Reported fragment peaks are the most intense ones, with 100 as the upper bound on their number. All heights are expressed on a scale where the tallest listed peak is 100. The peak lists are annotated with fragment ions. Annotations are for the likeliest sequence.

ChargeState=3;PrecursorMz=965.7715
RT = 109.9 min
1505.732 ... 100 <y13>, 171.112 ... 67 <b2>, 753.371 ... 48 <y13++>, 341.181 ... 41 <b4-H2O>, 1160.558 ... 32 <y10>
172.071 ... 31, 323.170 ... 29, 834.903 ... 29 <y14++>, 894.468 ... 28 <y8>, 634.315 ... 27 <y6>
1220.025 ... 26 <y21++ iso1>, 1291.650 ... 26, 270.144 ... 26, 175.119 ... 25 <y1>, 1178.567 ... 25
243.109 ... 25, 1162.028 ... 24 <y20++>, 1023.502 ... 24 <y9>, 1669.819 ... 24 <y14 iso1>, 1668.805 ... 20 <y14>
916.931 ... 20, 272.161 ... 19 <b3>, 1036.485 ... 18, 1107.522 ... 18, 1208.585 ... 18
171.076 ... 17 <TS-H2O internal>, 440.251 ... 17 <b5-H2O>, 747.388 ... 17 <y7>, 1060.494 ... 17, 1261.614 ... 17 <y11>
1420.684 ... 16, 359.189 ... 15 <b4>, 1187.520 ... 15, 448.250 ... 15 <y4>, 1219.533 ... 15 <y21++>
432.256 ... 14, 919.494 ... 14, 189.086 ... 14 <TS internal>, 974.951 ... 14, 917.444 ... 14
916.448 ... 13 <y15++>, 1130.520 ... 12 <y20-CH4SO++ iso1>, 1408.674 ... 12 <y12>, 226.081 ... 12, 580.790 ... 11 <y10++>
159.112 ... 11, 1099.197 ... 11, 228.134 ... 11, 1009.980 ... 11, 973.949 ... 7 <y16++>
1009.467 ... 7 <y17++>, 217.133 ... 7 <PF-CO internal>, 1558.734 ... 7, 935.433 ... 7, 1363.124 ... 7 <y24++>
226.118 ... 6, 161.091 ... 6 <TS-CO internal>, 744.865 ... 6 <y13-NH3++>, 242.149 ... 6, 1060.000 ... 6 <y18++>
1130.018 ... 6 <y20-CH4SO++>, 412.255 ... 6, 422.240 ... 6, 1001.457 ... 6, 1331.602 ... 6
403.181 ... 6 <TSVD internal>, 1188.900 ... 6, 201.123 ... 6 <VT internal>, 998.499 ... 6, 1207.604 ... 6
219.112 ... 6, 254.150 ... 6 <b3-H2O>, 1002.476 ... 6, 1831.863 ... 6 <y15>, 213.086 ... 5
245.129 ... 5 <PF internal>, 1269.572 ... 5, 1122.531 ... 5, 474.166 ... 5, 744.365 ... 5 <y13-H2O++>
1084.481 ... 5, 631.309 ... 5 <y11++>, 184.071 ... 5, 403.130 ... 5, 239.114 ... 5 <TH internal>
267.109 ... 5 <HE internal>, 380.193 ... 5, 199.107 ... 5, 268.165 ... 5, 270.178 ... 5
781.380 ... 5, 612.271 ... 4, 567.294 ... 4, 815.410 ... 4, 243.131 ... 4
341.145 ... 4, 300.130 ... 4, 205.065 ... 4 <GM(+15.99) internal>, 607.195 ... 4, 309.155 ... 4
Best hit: AVTSVDGM(+15.99)TADYYPFTHEFLGETATR (prob. 0.99)
Mods: oxidation on M8 | Formula: C128H187N31O44S | Calculated mass: 2894.3069 Da | Precursor neutral mass: 2894.293 Da | Order not fixed by the main ion series: A1-V2, G7-M8, G21-E22, T23-T25

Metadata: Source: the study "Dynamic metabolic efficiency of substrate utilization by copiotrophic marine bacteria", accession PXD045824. Species listed for the study: Alteromonas macleodii and Ruegeria pomeroyi DSS-3. Sample details: strain: DSS-3; material: cells; medium: acetate. The peptides result from digestion with trypsin. Acquisition was done on Orbitrap Fusion.